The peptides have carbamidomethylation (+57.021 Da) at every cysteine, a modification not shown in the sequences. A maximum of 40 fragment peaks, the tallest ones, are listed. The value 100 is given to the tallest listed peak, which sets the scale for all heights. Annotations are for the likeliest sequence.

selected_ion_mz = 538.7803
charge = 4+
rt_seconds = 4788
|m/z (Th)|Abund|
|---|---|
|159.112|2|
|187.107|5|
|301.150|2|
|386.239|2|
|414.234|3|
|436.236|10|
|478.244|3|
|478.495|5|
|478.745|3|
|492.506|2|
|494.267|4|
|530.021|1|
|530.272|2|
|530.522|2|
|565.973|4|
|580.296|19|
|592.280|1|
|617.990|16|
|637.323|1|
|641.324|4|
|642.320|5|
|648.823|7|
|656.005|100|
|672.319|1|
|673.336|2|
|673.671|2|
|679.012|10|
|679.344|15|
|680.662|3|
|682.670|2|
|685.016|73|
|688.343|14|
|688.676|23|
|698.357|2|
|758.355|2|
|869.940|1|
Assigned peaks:
436.236: y6++
494.267: y11+++
869.940: y13++ +EE
580.296: y13+++
617.990: y14+++ +L
656.005: y15+++ +N
685.016: y16+++ +S
187.107: b2 +VS
301.150: b3 +N
414.234: b4 +L
672.319: b6 +EE
641.324: b11++
159.112: a2
386.239: a4
Candidates: {"VSNLEELPRNEYREYIK": "probable, 90%"}
Precursor mass error: -1.8 ppm
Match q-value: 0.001
Source protein: Ferroptosis suppressor protein 1 (Aifm2, Q8BUE4)
Location: 209-225
Order not fixed by the main ion series: L7-E11, Y12-K17

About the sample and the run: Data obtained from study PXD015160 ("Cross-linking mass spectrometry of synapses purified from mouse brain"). This one is from Mus musculus. Conditions of this sample: material: hippocampal synaptosomes; treatment: DSSO cross-linking. Proteins were subjected to digestion with trypsin. These are CID spectra acquired on LTQ Orbitrap.